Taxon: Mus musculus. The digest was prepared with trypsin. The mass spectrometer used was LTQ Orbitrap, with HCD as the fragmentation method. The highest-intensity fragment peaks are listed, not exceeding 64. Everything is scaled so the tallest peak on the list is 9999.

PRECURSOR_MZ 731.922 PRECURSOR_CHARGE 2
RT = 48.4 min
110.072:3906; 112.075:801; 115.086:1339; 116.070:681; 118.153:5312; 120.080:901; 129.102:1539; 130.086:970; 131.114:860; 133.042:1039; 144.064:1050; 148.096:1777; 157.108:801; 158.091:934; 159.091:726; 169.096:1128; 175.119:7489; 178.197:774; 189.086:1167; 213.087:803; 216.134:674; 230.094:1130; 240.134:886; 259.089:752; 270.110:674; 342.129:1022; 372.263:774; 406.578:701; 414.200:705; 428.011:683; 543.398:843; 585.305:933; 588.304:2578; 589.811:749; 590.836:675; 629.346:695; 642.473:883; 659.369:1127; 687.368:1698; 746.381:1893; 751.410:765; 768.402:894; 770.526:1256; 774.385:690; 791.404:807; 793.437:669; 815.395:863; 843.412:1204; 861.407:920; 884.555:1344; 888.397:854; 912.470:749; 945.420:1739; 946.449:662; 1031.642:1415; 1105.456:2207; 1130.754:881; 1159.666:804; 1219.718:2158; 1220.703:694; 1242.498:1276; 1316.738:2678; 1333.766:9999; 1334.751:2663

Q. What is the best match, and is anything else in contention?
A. [+28.0313]-TNSTFNQVVLK[+28.0313]R
Reliability: very likely

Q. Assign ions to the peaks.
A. imm F (120.080); b1+ (130.086); y1-H2O+ (157.108); y1-NH3+ (158.091); y1+ (175.119); a2+ (216.134); b4-H2O+ (414.200); y4+ (543.398); y5+ (642.473); y6+ (770.526); y7+ (884.555); y8+ (1031.642); y10+ (1219.718); y11-NH3+ (1316.738); y11+ (1333.766)

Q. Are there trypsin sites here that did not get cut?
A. The peptide contains none.